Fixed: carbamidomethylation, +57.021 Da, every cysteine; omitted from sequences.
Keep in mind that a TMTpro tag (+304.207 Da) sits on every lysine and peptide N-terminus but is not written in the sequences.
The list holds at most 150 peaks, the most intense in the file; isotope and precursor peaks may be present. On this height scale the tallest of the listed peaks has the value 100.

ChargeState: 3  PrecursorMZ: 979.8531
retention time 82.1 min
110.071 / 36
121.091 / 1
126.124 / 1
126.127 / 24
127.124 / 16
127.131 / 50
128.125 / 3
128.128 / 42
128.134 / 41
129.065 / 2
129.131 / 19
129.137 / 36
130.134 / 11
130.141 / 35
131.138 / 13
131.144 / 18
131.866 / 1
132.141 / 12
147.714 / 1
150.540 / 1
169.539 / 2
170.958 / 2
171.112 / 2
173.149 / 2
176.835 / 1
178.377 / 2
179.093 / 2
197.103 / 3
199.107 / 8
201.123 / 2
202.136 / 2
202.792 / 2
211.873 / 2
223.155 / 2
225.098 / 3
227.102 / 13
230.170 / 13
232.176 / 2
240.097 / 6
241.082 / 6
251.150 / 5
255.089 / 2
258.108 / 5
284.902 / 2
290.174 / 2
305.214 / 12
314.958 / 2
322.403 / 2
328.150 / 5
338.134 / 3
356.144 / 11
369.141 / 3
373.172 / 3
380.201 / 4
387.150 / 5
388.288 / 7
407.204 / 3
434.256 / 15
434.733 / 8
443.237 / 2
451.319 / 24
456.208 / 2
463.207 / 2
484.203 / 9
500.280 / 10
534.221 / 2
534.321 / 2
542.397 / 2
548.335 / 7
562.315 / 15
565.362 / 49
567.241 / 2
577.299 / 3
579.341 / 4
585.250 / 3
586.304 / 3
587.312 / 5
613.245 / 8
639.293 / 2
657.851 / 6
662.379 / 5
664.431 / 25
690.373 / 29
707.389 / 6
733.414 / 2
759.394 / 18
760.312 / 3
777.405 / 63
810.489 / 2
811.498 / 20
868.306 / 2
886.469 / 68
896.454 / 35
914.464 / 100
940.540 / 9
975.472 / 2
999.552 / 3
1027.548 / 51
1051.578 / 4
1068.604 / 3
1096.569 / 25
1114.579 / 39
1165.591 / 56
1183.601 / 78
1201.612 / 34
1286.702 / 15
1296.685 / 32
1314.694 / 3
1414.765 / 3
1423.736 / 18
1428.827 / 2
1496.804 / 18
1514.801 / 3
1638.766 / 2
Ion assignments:
| m/z | ion |
|---|---|
| 451.32 | y(1)+ |
| 565.36 | y(2)+ |
| 664.43 | y(3)+ |
| 811.50 | y(4)+ |
| 940.54 | y(5)+ |
| 1068.60 | y(6)+ |
| 1423.74 | y(9)+ |
| 434.26 | b(1)+ |
| 562.32 | b(2)+ |
| 690.37 | b(3)+ |
| 777.41 | b(4)+ |
| 914.46 | b(5)+ |
| 1027.55 | b(6)+ |
| 1114.58 | b(7)+ |
| 1201.61 | b(8)+ |
| 1314.69 | b(9)+ |
| 657.85 | b(9)++ |
| 707.39 | b(10)++ |
| 1514.80 | b(11)+ |
| 548.34 | y(2)-NH3+ |
| 1051.58 | y(6)-NH3+ |
| 759.39 | b(4)-H2O+ |
| 896.45 | b(5)-H2O+ |
| 1096.57 | b(7)-H2O+ |
| 1183.60 | b(8)-H2O+ |
| 1296.69 | b(9)-H2O+ |
| 1496.80 | b(11)-H2O+ |
| 534.32 | a(2)+ |
| 662.38 | a(3)+ |
| 886.47 | a(5)+ |
| 999.55 | a(6)+ |
| 1286.70 | a(9)+ |
| 171.11 | int. TP-CO |
| 197.10 | int. SH-CO |
| 199.11 | int. TP |
| 201.12 | int. LS |
| 223.16 | int. HL-CO |
| 225.10 | int. SH |
| 227.10 | int. PE |
| 240.10 | int. EQ-H2O |
| 251.15 | int. HL |
| 258.11 | int. EQ |
| 328.15 | int. TPE |
| 338.13 | int. PEE-H2O |
| 356.14 | int. PEE |
| 369.14 | int. EEQ-H2O |
| 387.15 | int. EEQ |
| 484.20 | int. PEEQ |
| 534.22 | int. EQEF |
| 613.25 | int. PEEQE |
| 760.31 | int. PEEQEF |
| 110.07 | Imm-H |
| 305.21 | whole tag |
| 126.12 | tag reporter |
| 126.13 | tag reporter |
| 127.12 | tag reporter |
| 127.13 | tag reporter |
| 128.13 | tag reporter |
| 128.13 | tag reporter |
| 128.13 | tag reporter |
| 129.13 | tag reporter |
| 129.14 | tag reporter |
| 130.13 | tag reporter |
| 130.14 | tag reporter |
| 131.14 | tag reporter |
| 131.14 | tag reporter |
| 132.14 | tag reporter |
Top candidate: EQQSHLSSIVTPEEQEFVNK
Reliability: 99%
Modified residues: only the fixed ones
Elemental formula: C116[13C]14H207N29[15N]4O43
Calculated monoisotopic mass: 2936.5377 Da
Error: -0.1 ppm
Backbone bonds with an ion: 17 of 19
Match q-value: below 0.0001
Protein match: Aggrecan core protein (Acan, Q61282)
Protein positions: 1952-1971
Organism: Mus musculus
Precursor neutral mass: 2936.537 Da

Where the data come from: Taxonomy: Mus musculus. The sample: material: chondrocytes; extract: total protein (unenriched); fraction: 06. The protease here was trypsin. The peptides were measured on Orbitrap Fusion Lumos.